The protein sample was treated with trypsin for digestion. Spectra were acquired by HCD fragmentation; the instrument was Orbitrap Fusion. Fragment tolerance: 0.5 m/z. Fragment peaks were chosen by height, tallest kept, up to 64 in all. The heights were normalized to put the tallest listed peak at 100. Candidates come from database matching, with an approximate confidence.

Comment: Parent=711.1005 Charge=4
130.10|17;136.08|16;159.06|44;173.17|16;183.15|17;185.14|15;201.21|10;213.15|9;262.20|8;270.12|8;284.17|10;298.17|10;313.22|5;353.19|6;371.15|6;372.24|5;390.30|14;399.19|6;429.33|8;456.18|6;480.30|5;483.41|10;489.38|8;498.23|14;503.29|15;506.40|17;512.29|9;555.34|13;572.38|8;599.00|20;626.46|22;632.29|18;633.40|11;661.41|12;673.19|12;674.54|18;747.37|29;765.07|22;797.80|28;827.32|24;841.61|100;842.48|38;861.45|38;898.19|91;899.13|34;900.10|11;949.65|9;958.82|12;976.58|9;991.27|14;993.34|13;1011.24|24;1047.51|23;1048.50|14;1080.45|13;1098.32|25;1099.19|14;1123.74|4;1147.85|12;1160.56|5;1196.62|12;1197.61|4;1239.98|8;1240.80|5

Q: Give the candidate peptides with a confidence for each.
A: RLEEDRHSIDITSELWNDELQSR
ID confidence: very strong, 99%

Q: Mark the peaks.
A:
y2 +SR: 262.20
y3 +Q: 390.30
y4 +L: 503.29
y5 +E: 632.29
y6 +D: 747.37
y7 +N: 861.45
y8 +W: 1047.51
y9 +L: 1160.56
b2 +RL: 270.12
b2++: 136.08
b3 +E: 399.19
b8++: 512.29
b10++ +ID: 626.46
b12+++ +IT: 489.38
b14++ +SE: 841.61
b15++ +L: 898.19
b15+++: 599.00
b16++ +W: 991.27
a3: 371.15
imm(W): 159.06
y8 M+1: 1048.50

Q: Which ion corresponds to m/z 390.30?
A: The annotation at m/z 390.30 is y3, which stands for the last 3 residues (QSR), charge 1+.

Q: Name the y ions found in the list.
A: y2, y3, y4, y5, y6, y7, y8 and y9.